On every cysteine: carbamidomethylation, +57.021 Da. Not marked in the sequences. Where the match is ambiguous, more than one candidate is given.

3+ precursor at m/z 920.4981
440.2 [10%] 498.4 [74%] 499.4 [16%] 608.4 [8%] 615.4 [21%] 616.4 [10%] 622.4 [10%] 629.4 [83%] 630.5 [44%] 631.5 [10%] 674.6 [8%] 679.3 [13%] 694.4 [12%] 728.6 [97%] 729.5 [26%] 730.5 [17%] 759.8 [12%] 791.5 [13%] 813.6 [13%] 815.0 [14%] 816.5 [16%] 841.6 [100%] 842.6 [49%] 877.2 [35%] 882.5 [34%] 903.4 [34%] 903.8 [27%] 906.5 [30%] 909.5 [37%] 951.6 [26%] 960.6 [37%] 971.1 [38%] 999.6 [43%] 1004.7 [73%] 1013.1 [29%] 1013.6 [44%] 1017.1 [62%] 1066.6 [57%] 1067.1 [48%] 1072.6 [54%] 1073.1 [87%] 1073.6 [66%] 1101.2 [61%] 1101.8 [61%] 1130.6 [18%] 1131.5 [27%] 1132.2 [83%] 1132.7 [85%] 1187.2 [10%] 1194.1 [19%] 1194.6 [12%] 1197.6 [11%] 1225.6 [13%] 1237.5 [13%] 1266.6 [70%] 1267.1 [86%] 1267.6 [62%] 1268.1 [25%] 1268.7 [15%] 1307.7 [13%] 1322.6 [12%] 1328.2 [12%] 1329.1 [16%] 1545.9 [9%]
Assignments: 498.4 y4; 629.4 y5 +M; 728.6 y6 +V; 841.6 y7 +I; 1004.7 y8 +Y; 815.0 y14²⁺; 1194.1 y21²⁺; 1237.5 y22²⁺ +S; 1322.6 y24²⁺ +NG; 882.5 y24³⁺; 1545.9 b15; 877.2 b24³⁺; 1131.5 b11 or b21²⁺; 499.4 y4 iso1; 729.5 y6 iso1; 842.6 y7 iso1
Possible sequences:
- DNGSSVLFTPLKGDNPLYIVMPIRL [0.99]
Molecular formula: C126H203N31O36S
Error: -0.1 ppm
Explained intensity: 30%
Cleavages seen: 11 of 24
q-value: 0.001
Protein match: Beta sliding clamp (BAE27_15090, A0A1E7YIX2)
Position in protein: 341-365
Stretches of unproven order: N2-G3, S5-L11, K12-N15, P16-L17, P22-R24

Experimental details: Sample source (organism): Acidithiobacillus caldus. Proteins were digested with trypsin. Mass spectrometer: LTQ Orbitrap Elite. The fragment scans are low resolution (about ±0.5 m/z).